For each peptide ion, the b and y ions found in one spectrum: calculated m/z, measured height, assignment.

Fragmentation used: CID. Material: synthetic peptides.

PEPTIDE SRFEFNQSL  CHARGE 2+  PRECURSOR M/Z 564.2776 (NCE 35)
219.134 19 y2
244.140 6 b2
347.193 5 y3
391.209 4 b3
455.214 12 b7(2+)
461.235 14 y4
498.730 100 b8(2+)
520.251 19 b4
608.304 11 y5
667.320 30 b5
737.346 2 y6
781.363 19 b6
884.415 9 y7
909.421 51 b7
996.453 9 b8

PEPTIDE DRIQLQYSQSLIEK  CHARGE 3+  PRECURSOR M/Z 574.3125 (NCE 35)
195.123 8 y3(2+)
257.143 12 b4(2+)
272.135 4 b2
276.155 15 y2
313.685 35 b5(2+)
359.211 8 y6(2+)
377.714 50 b6(2+)
385.219 4 b3
389.239 27 y3
402.727 15 y7(2+)
459.246 100 b7(2+)
484.258 54 y8(2+)
502.324 65 y4
513.278 50 b4
548.288 23 y9(2+)
566.791 19 b9(2+)
589.356 42 y5
604.830 15 y10(2+)
610.307 27 b10(2+)
626.362 31 b5
666.849 38 b11(2+)
668.859 8 y11(2+)
717.414 50 y6
723.391 50 b12(2+)
725.401 12 y12(2+)
754.421 65 b6
787.912 69 b13(2+)
803.452 8 y13(2+)
804.446 58 y7
917.484 19 b7
967.509 50 y8

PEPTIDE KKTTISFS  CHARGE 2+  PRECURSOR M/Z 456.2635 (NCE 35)
253.118 40 y2
257.197 9 b2
286.692 2 b5(2+)
330.208 4 b6(2+)
340.150 12 y3
358.245 7 b3
392.216 1 y7(2+)
403.742 100 b7(2+)
554.282 14 y5
572.377 59 b5
655.330 4 y6
659.409 48 b6
783.425 18 y7
806.477 21 b7

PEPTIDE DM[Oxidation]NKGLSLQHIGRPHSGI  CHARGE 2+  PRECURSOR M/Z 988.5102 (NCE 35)
510.267 17 y5
666.368 9 y6
723.390 52 y7
736.410 9 y14(2+)
800.458 13 y15(2+)
836.474 26 y8
850.936 13 b15(2+)
857.479 13 y16(2+)
875.429 9 b8
894.452 4 b16(2+)
922.963 26 b17(2+)
930.997 100 y17(2+)
973.533 35 y9
1101.591 13 y10
1140.547 9 b10
1214.675 9 y11
1253.631 17 b11
1301.707 22 y12
1466.753 13 b13
1471.813 26 y14

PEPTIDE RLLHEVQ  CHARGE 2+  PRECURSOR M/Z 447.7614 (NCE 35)
147.076 31 y1
246.145 20 y2
260.671 5 b4(2+)
270.192 2 b2
325.193 77 b5(2+)
375.187 100 y3
383.277 20 b3
512.246 11 y4
520.335 33 b4
625.330 2 y5
649.378 46 b5
748.446 81 b6

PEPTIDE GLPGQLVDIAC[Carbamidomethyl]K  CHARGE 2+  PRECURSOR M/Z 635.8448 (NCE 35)
307.143 1 y2
378.181 2 y3
491.265 2 y4
550.792 100 y10(2+)
566.330 2 b6
606.292 3 y5
665.398 2 b7
705.360 4 y6
818.444 2 y7
893.509 2 b9
964.546 2 b10
1100.577 3 y10
1124.577 1 b11

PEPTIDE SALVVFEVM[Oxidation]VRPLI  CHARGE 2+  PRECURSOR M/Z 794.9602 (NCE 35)
272.160 4 b3
371.229 6 b4
470.297 10 b5
498.340 100 y4
560.315 2 y9(2+)
597.408 29 y5
609.849 2 y10(2+)
617.366 9 b6
624.344 1 b11(2+)
659.384 38 y11(2+)
672.871 2 b12(2+)
715.926 3 y12(2+)
729.413 4 b13(2+)
744.444 26 y6
746.408 16 b7
751.444 15 y13(2+)
843.512 23 y7
845.477 13 b8
972.555 23 y8
992.512 22 b9
1091.581 73 b10
1119.623 35 y9
1218.692 16 y10
1317.760 2 y11

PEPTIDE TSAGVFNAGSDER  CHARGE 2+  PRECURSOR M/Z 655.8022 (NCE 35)
304.162 13 y2
317.146 4 b4
416.214 16 b5
419.188 4 y3
506.221 7 y4
526.244 1 y10(2+)
561.762 33 y11(2+)
563.242 41 y5
605.278 2 y12(2+)
634.279 21 y6
677.325 2 b7
748.322 40 y7
805.384 1 b9
895.390 100 y8
994.459 7 y9
1007.443 10 b11
1051.480 16 y10
1122.517 6 y11
1136.485 2 b12

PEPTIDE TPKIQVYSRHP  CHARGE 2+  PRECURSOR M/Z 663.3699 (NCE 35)
253.130 2 y2
327.203 2 b3
409.231 2 y3
440.287 7 b4
496.263 5 y4
500.272 3 y8(2+)
537.309 6 b9(2+)
564.320 36 y9(2+)
568.345 5 b5
605.838 100 b10(2+)
612.846 3 y10(2+)
758.394 6 y6
830.477 2 b7
886.453 13 y7
917.509 2 b8
999.537 6 y8
1073.610 7 b9
1210.669 4 b10

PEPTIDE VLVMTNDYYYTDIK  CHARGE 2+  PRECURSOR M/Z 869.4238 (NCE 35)
260.197 6 y2
312.228 17 b3
375.224 10 y3
443.269 6 b4
476.271 23 y4
544.316 8 b5
639.335 48 y5
648.293 7 y10(2+)
658.359 6 b6
713.813 13 y11(2+)
763.348 88 y12(2+)
773.386 11 b7
802.398 48 y6
819.890 7 y13(2+)
936.450 8 b8
965.461 39 y7
1080.488 35 y8
1099.513 13 b9
1194.531 71 y9
1262.576 12 b10
1295.579 100 y10
1363.624 5 b11
1426.620 81 y11
1478.651 8 b12
1525.688 32 y12
1591.735 7 b13

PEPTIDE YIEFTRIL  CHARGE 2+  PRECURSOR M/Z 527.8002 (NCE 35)
245.186 6 y2
277.155 36 b2
389.727 7 y6(2+)
401.287 6 y3
406.197 29 b3
446.269 2 y7(2+)
462.253 25 b7(2+)
502.335 14 y4
553.266 6 b4
649.403 31 y5
654.313 3 b5
778.446 100 y6
810.414 13 b6
891.530 1 y7
923.499 11 b7

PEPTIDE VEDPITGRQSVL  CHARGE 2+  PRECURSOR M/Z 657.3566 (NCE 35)
229.118 5 b2
231.170 2 y2
344.145 13 b3
441.198 2 b4
446.261 2 y4
485.788 23 y9(2+)
498.759 1 b9(2+)
542.275 13 b10(2+)
543.301 23 y10(2+)
554.282 9 b5
591.809 100 b11(2+)
602.362 3 y5
607.822 3 y11(2+)
712.351 2 b7
760.431 19 y7
868.452 4 b8
873.515 3 y8
970.568 27 y9
996.511 3 b9
1083.543 5 b10
1085.595 16 y10

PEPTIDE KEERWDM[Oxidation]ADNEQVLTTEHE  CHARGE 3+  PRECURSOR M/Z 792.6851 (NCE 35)
258.145 3 b2
285.119 17 y2
365.188 2 b5(2+)
387.187 3 b3
414.162 10 y3
414.709 4 y7(2+)
422.701 13 b6(2+)
478.738 3 y8(2+)
496.219 6 b7(2+)
515.210 20 y4
531.737 7 b8(2+)
543.289 7 b4
589.251 67 b9(2+)
600.281 6 y10(2+)
616.257 54 y5
646.272 24 b10(2+)
693.313 7 y12(2+)
710.794 59 b11(2+)
729.368 100 b5
766.830 33 y13(2+)
774.823 64 b12(2+)
824.344 67 y14(2+)
828.410 53 y7
844.395 24 b6
880.899 39 b14(2+)
917.383 4 y15(2+)
931.423 18 b15(2+)
956.468 29 y8
981.947 12 b16(2+)
991.430 4 b7
995.434 6 y16(2+)
1046.468 48 b17(2+)
1059.955 22 y17(2+)
1062.467 6 b8
1085.511 11 y9
1114.997 11 b18(2+)
1124.477 37 y18(2+)
1177.494 14 b9
1199.554 33 y10
1291.537 6 b10
1314.581 6 y11
1385.618 4 y12
1420.580 2 b11
1532.653 6 y13